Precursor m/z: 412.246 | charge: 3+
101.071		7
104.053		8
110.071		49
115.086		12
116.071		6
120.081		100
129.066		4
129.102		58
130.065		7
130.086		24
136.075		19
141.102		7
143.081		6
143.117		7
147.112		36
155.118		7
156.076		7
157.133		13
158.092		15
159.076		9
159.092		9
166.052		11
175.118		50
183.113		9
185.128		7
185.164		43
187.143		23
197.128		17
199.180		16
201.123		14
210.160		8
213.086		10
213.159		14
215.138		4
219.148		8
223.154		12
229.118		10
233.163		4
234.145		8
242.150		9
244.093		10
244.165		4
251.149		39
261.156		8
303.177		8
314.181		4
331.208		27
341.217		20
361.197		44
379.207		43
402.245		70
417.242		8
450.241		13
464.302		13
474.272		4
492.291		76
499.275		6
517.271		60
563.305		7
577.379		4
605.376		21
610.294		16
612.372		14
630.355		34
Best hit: HLQILLDAGVR
ID confidence: firm
Elemental formula: C55H95N17O15
Calculated mass: 1233.7194 Da
Bonds covered: 8 of 10
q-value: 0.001
Protein: alpha-amylase (PCOR1329_LOCUS61394, A0ABN9VUP9)
Order taken from the database: H1-L2, G9-V10
Identified fragments: 175.12 [y1]; 331.21 [y3]; 402.25 [y4]; 517.27 [y5]; 630.36 [y6]; 251.15 [b2]; 379.21 [b3]; 492.29 [b4]; 605.38 [b5]; 417.24 [b7++]; 158.09 [y1-NH3]; 314.18 [y3-NH3]; 361.20 [b3-H2O]; 223.15 [a2]; 577.38 [a5]; 129.07 [AG internal]; 201.12 [LD-CO internal]; 229.12 [LD internal]; 242.15 [LQ internal]; 244.09 [DAG internal]; 101.07 [immonium Q]; 110.07 [immonium H]

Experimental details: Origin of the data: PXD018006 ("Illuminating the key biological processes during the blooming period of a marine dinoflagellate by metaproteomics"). The sample was obtained from Prorocentrum donghaiense. Sample details: material: cells (field phytoplankton); setting: coastal sea, dinoflagellate bloom area; extract: tryptic peptides, high-pH reversed-phase fraction. Proteins were proteolysed with trypsin. Recorded with HCD fragmentation (instrument: Q Exactive HF).